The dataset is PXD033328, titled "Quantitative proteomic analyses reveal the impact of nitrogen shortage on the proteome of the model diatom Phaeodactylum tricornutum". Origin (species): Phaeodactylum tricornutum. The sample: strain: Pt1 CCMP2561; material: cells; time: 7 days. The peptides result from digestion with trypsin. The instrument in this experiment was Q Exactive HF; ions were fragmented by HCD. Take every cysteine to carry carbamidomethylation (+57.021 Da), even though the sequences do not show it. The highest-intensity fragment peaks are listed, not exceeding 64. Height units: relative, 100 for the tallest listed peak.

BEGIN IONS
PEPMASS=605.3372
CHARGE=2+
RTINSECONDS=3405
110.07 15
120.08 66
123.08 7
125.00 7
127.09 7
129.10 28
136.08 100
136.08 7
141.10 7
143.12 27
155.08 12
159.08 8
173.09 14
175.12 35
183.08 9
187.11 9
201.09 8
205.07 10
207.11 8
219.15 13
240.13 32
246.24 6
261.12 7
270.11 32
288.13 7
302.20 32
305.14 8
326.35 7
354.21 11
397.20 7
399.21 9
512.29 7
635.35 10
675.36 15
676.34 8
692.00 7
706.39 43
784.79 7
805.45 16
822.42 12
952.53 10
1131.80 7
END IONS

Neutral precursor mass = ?
1208.660 Da, which is the difference m/z − 1.00728 multiplied by 2.

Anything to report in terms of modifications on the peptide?
No, there is none to report.

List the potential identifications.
{"ASVFVAYTPVR": 0.99}

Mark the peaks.
immonium F 120.08
immonium Y 136.08
b2 159.08
y1 175.12
SV internal 187.11
b3-H2O 240.13
y3-NH3 354.21
y5 635.35
y6 706.39
y7 805.45
y8 952.53

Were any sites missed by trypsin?
Missed cleavages: none.

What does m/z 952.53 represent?
Peak at m/z 952.53, assigned y8: the last 8 residues (FVAYTPVR), charge 1+.

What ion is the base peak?
That's immonium Y at m/z 136.08, in other words the immonium ion of tyrosine.